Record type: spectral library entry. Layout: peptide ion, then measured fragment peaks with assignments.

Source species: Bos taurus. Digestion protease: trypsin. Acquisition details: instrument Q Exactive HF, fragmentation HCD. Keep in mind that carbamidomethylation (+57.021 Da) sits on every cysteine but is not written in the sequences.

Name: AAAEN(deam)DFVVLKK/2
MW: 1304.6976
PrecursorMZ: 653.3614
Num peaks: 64
110.0715 239
115.0867 587 a2
120.0809 246 imm(F)
129.1025 450 y1-H2O
130.0865 167 y1-NH3
143.0817 985 b2
147.1131 498 y1
155.0806 99
157.1338 930
169.0974 300
173.0919 451 int. AE-CO
175.1188 188
185.1283 512
191.1179 161
201.0871 463 int. AE
214.1186 524 b3
219.1152 110
242.1878 183 int. LK
243.1355 93
244.1336 96
244.1673 347
246.1809 136
259.0933 90
260.1981 95
272.1254 108 int. AAE
275.2079 339 y2
315.1695 120
378.1266 104 int. N(deam)DF
388.2914 316 y3
475.2355 109
477.1963 217 int. N(deam)DFV
482.2783 124 y8++
487.3600 361 y4
523.7614 357
537.7911 207 y9-H2O++
546.8007 95 y9++
576.2629 209
582.3234 151 y10++
586.4290 144 y5
588.2295 90
606.2383 117
677.2953 109
689.3445 98
733.5016 261 y6
790.4126 145
802.4341 107
848.5295 171 y7
860.4456 99
861.4527 175
862.4500 210
949.4591 152
963.5492 999 y8
990.4971 94
991.4986 169
992.5002 174
1034.5190 202
1046.5154 154
1062.5255 324
1074.5747 124 y9-H2O
1092.5931 498 y9
1103.5371 102
1120.5410 177
1121.5419 289
1163.6273 407 y10
Confidence: 0.90